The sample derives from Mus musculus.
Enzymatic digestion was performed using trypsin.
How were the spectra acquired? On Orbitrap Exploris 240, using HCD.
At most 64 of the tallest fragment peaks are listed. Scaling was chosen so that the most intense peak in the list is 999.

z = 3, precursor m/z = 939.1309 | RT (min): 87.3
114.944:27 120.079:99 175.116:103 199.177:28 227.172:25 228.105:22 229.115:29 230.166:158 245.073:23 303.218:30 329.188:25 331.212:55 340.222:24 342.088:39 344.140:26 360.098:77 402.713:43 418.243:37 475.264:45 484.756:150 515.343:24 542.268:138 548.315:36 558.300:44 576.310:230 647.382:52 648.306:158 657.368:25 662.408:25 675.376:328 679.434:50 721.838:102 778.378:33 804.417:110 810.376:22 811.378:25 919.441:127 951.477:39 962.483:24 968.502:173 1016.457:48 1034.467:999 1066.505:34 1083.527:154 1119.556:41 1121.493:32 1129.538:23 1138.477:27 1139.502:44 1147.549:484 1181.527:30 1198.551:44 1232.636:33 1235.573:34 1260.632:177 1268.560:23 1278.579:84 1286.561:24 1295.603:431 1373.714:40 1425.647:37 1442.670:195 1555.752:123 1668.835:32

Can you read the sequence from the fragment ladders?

The precursor at m/z 939.1309, charge 3+, has a neutral mass of 2814.371 Da.

Here is the y series, read from the C-terminus and starting from water plus a proton (19.018):
y1 175.116: +156.098 = R
y3 679.434: +504.318 = a gap that could be F + K(+229.16)
y5 968.502: +289.068 = a gap that could be C(+57.02) + E
y6 1083.527: +115.025 = D
y7 1198.551: +115.024 = D
y8 1295.603: +97.052 = P
y9 1442.670: +147.067 = F
y10 1555.752: +113.082 = L/I
y11 1668.835: +113.083 = L/I
Going from the last y ion to the whole peptide (MH+): 1146.54 = residues not identified by this step

b ladder (N-terminus first), start = proton (1.007):
b1 331.212: +330.205 = T with the terminal +229.16
b2 418.243: +87.031 = S
b3 475.264: +57.021 = G
b4 576.310: +101.046 = T
b5 675.376: +99.066 = V
b6 804.417: +129.041 = E
b7 919.441: +115.024 = D
b8 1034.467: +115.026 = D
b9 1147.549: +113.082 = L/I
b10 1260.632: +113.083 = L/I
b11 1373.714: +113.082 = L/I

Result: [+229.1629]-TSGTVEDDLLLFPDD(289.068 Da)(504.318 Da)R, incomplete where a mass is shown. I and L are not distinguished.

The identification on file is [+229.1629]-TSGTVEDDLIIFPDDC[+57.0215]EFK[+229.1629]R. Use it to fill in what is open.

C[+57.0215]E accounts for the 289.068 gap (calc. 289.073).
FK[+229.1629] accounts for the 504.318 gap (calc. 504.326).
Calculated mass 2814.415 Da; observed 2814.371 Da.

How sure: 99%
Annotated peaks:
120.079	imm. F
175.116	y(1)
199.177	LI-CO internal
227.172	LI internal
229.115	VE internal
230.166	whole tag
245.073	ED internal
303.218	a(1)
331.212	b(1)
340.222	y(3)++
342.088	EDD-H2O internal
344.140	VED internal
360.098	EDD internal
418.243	b(2)
475.264	b(3)
484.756	y(5)++
515.343	y(2)-NH3
542.268	y(6)++
548.315	a(4)
558.300	b(4)-H2O
576.310	b(4)
647.382	a(5)
648.306	y(8)++
657.368	b(5)-H2O
662.408	y(3)-NH3
675.376	b(5)
679.434	y(3)
721.838	y(9)++
778.378	y(10)++
804.417	b(6)
919.441	b(7)
951.477	y(5)-NH3
968.502	y(5)
1016.457	b(8)-H2O
1034.467	b(8)
1066.505	y(6)-NH3
1083.527	y(6)
1119.556	a(9)
1129.538	b(9)-H2O
1147.549	b(9)
1181.527	y(7)-NH3
1198.551	y(7)
1232.636	a(10)
1260.632	b(10)
1278.579	y(8)-NH3
1295.603	y(8)
1373.714	b(11)
1425.647	y(9)-NH3
1442.670	y(9)
1555.752	y(10)
1668.835	y(11)